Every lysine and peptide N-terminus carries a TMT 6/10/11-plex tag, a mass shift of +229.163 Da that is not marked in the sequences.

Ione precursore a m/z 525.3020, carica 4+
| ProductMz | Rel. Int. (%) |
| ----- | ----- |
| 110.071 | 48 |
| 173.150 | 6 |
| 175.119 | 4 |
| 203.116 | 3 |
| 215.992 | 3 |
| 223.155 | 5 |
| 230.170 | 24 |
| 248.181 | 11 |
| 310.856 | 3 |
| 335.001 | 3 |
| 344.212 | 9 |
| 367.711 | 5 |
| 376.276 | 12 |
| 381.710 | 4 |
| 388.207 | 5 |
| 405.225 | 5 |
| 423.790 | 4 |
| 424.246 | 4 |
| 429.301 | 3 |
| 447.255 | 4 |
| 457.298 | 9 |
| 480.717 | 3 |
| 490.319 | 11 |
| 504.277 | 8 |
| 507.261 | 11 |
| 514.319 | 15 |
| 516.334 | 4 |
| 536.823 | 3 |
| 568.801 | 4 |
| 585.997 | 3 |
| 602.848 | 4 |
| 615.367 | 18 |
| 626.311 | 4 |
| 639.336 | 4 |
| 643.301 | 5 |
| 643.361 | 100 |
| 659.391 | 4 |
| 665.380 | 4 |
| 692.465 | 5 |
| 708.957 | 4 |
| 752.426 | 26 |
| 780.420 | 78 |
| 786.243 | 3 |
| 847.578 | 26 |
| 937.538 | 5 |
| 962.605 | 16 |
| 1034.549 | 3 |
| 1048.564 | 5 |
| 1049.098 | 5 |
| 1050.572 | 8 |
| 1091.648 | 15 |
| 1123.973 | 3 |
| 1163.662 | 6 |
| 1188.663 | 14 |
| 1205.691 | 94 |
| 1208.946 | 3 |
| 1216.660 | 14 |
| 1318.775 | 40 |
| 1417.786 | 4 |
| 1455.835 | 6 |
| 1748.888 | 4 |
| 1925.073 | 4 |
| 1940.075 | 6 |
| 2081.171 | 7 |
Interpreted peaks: 376.28 = y_1; 490.32 = y_2; 847.58 = y_3; 962.61 = y_4; 1091.65 = y_5; 1205.69 = y_6; 1318.78 = y_7; 1455.84 = y_8; 344.21 = b_1; 457.30 = b_2; 514.32 = b_3; 643.36 = b_4; 780.42 = b_5; 447.26 = b_6 2+; 504.28 = b_7 2+; 568.80 = b_8 2+; 626.31 = b_9 2+; 1188.66 = y_6-NH3; 381.71 = b_5-H2O 2+; 429.30 = a_2; 615.37 = a_4; 752.43 = a_5; 110.07 = H immonium; 230.17 = whole tag
Call: NLGEHINEDKNK (prob. 0.99)
Modified residues: only the fixed ones | Formula: C82[13C]12H155N22[15N]3O28 | Precursor error: +0.1 ppm | Explained intensity: 76% | Order not fixed by the main ion series: none

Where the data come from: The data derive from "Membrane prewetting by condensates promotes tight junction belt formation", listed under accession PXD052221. The material is from Canis lupus familiaris. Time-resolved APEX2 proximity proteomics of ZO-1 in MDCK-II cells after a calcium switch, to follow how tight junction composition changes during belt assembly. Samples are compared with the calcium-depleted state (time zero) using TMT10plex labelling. Conditions of this sample: strain: MDCK-II. The sample was digested using trypsin. MS/MS acquired on Orbitrap Fusion Lumos.